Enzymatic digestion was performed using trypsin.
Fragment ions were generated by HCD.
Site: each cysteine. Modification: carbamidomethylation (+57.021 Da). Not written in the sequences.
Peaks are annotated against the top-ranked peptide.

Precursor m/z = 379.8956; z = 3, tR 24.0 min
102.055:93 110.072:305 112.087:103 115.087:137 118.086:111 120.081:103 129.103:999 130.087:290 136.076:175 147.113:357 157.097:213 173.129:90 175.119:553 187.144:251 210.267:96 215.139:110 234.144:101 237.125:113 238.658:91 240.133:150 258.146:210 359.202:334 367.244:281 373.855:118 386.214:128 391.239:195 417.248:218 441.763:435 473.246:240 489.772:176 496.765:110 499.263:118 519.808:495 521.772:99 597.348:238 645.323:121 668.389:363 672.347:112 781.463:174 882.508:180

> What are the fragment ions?
- 147.113: y1
- 597.348: y5
- 668.389: y6
- 781.463: y7
- 391.239: y7^2+
- 882.508: y8
- 441.763: y8^2+
- 519.808: y10^2+
- 157.097: b2
- 130.087: y1-NH3
- 359.202: b8-H2O^2+
- 129.103: a2
- 187.144: TL-CO internal
- 215.139: TL internal
- 240.133: GVT-H2O internal
- 258.146: GVT internal
- 110.072: imm. H

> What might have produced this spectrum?
VGVTLAGHQKK (prob. 99%)

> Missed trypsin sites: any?
The number of missed sites is 1: after K10.

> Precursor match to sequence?
With a calculated m/z of 379.8961, the error comes to -1.4 ppm.